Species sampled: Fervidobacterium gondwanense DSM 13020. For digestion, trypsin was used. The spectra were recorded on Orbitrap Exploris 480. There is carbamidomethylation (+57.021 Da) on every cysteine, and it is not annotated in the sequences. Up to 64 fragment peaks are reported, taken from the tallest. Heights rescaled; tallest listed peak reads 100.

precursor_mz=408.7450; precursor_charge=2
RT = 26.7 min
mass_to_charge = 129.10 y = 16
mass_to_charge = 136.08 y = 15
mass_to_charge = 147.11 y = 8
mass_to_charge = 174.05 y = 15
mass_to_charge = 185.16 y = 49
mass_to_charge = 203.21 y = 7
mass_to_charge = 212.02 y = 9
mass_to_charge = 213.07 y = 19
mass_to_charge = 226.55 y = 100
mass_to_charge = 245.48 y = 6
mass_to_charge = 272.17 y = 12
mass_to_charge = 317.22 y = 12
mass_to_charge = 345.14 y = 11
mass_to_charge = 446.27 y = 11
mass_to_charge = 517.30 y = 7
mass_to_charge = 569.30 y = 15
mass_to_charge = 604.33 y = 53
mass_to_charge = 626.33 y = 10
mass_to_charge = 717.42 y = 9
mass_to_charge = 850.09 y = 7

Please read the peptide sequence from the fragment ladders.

A precursor at m/z 408.7450 with charge 2+ means a neutral mass of 815.475 Da.

For the y series, read from the C-terminus and start from water plus a proton (19.018):
y1 147.11: +128.09 = K
y3 317.22: +170.11 = possibly A + V, or G + L/I
y4 446.27: +129.05 = E
y5 517.30: +71.03 = A
y6 604.33: +87.03 = S
y7 717.42: +113.09 = L/I
Gap from the last y ion to MH+: 99.06 = V

Result: VLSAE<170.11>K, incomplete where a mass is shown. L = Leu or Ile.

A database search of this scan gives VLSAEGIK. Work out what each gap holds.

170.11 = GI (calculated 170.106)
Total: 815.475 Da calculated, 815.475 Da from the precursor.

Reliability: secure
Peak labels:
m/z 129.10: y1-H2O
m/z 147.11: y1
m/z 185.16: a2
m/z 317.22: y3
m/z 345.14: internal SAEG
m/z 446.27: y4
m/z 517.30: y5
m/z 604.33: y6
m/z 717.42: y7